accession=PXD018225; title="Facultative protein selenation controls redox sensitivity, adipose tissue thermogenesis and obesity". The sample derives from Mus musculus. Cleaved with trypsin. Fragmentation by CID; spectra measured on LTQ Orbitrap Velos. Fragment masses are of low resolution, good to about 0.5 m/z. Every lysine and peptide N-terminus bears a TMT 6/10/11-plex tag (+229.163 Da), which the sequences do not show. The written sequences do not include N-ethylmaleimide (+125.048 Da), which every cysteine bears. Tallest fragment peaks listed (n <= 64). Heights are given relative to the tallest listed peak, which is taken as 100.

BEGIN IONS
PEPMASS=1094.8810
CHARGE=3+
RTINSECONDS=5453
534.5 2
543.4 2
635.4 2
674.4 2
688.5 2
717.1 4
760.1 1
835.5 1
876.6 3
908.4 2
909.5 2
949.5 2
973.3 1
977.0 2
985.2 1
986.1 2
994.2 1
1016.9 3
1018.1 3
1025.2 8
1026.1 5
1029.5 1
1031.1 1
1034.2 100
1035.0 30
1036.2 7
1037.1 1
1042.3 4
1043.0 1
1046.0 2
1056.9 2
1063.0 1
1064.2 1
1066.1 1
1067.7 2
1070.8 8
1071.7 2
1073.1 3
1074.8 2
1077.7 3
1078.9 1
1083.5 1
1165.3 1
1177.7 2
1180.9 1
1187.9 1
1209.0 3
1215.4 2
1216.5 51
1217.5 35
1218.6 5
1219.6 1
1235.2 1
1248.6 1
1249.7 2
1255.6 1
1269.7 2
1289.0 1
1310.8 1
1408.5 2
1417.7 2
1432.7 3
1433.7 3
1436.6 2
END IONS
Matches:
  ESLDPSNLMPPPNQTPSPDQPFTLSTSR: 90%
Modified residues: only the fixed ones
Share of listed intensity explained: 59%
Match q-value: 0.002
Protein's organism: Mus musculus
Neutral mass: 3281.621 Da
Fragment ions:
- 1034.2: y19^2+
- 1216.5: b9
- 1217.5: b9 isotope
- 1025.2: y19-18^2+
- 717.1: y13^2+
- 1432.7: y13
- 1433.7: y13 isotope
- 674.4: b4
- 908.4: y8